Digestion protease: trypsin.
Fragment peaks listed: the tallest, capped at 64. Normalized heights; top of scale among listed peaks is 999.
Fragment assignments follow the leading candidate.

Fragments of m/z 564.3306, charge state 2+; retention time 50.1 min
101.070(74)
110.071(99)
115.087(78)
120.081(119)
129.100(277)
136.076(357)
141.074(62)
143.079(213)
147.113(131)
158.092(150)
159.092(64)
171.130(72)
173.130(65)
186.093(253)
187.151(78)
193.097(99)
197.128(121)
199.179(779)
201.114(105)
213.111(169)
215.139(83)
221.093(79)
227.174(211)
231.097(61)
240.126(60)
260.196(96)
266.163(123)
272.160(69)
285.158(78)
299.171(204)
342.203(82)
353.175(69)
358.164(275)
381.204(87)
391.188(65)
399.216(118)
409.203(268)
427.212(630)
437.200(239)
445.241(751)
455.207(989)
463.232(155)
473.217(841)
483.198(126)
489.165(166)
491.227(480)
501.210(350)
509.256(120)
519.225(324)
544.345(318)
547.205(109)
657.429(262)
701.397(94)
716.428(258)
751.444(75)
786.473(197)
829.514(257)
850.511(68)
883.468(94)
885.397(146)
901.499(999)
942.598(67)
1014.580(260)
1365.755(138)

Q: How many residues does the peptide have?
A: It contains 10 residues.

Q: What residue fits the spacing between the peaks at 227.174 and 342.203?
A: Difference 115.029, in line with aspartate (D) (residue mass 115.027).

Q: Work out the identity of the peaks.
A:
| m/z | ion |
|---|---|
| 101.07 | Q immonium |
| 147.11 | y1 |
| 199.18 | a2 |
| 227.17 | b2 |
| 260.20 | y2 |
| 285.16 | internal-VGQ |
| 299.17 | internal-GQL |
| 342.20 | b3 |
| 544.35 | y5 |
| 657.43 | y6 |
| 786.47 | y7 |
| 901.50 | y8 |
| 1014.58 | y9 |

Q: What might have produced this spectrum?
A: LLDELVGQLK 90%

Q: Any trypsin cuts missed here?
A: Zero.